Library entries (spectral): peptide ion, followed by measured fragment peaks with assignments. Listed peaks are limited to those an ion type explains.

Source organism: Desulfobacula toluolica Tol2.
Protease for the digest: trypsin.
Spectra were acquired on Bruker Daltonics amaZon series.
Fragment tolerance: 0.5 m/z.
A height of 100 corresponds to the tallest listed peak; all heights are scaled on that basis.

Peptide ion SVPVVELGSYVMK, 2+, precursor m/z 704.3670
147.0 3 y1
278.1 3 y2
540.1 4 y4
611.3 100 b6
611.7 67 y11^2+
627.4 14 y5
667.4 8 y6-NH3
684.3 16 y6
695.2 23 prec-H2O^2+
724.3 17 b7
763.3 5 b8-H2O
797.4 3 y7
1221.7 12 y11
How sure: highly likely

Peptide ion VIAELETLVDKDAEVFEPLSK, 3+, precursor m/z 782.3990
410.3 3 y7^2+
444.2 31 y4
474.7 3 y8^2+
510.8 3 y9^2+
573.3 29 y5
663.9 19 b12^2+
699.7 12 b13^2+
720.4 100 y6
749.4 4 y20^3+
764.0 53 b14^2+
776.5 27 prec-H2O^3+
804.3 13 b15-H2O^2+
813.5 88 b15^2+
819.5 38 y7
887.2 60 b16^2+
942.5 2 b17-H2O^2+
948.5 9 y8
951.9 27 b17^2+
1056.4 4 b19^2+
1067.1 4 y19^2+
1100.5 10 b20^2+
1397.9 2 b13
How sure: almost certain

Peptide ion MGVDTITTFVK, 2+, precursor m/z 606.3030
146.9 4 y1
188.9 13 b2
287.9 23 b3
393.2 14 y3
403.1 34 b4
486.1 7 b5-H2O
494.3 21 y4
504.2 16 b5
512.3 4 y9^2+
595.3 45 y5
597.3 100 prec-H2O^2+
599.1 18 b6-H2O
700.4 3 b7-H2O
708.4 30 y6
718.2 10 b7
809.5 24 y7
819.2 2 b8
924.5 46 y8
1023.4 4 y9
1047.5 3 b10-H2O
1062.6 2 y10-H2O
1065.5 4 b10
1080.7 17 y10
How sure: almost certain

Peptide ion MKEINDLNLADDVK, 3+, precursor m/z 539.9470
330.7 16 y6^2+
361.2 16 y3
387.7 16 y7^2+
444.3 7 y8^2+
476.3 40 y4
527.2 7 b9-H2O^2+
536.2 55 b9^2+
559.1 26 y10^2+
572.2 15 b10^2+
629.1 10 b11^2+
660.3 44 y6
680.2 16 y12^2+
713.2 20 b6-H2O
731.3 18 b6
736.2 18 b13^2+
774.4 80 y7
844.3 100 b7
958.4 71 b8
1372.5 93 b12
How sure: almost certain

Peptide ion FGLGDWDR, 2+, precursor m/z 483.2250
174.9 11 y1
204.9 20 b2
273.0 10 y2-NH3
318.0 23 b3
375.2 8 b4
476.2 100 y3
591.2 10 y4
648.3 91 y5
761.2 97 y6
791.3 6 b7
818.4 5 y7
How sure: almost certain

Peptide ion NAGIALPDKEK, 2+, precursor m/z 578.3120
168.9 7 b2-NH3
185.9 10 b2
242.9 29 b3
258.0 10 y2-H2O
328.1 13 a4
356.1 25 b4
386.1 6 y3-H2O
404.2 17 y3
410.1 6 b5-NH3
427.2 7 b5
523.2 25 b6-NH3
524.2 10 b6-NH3 isotope
540.2 14 b6
616.3 40 y5
617.3 9 y5 isotope
729.5 16 y6
752.4 8 b8
783.5 4 y7-NH3
800.5 100 y7
913.5 10 y8
970.5 80 y9
971.5 7 y9 isotope
How sure: almost certain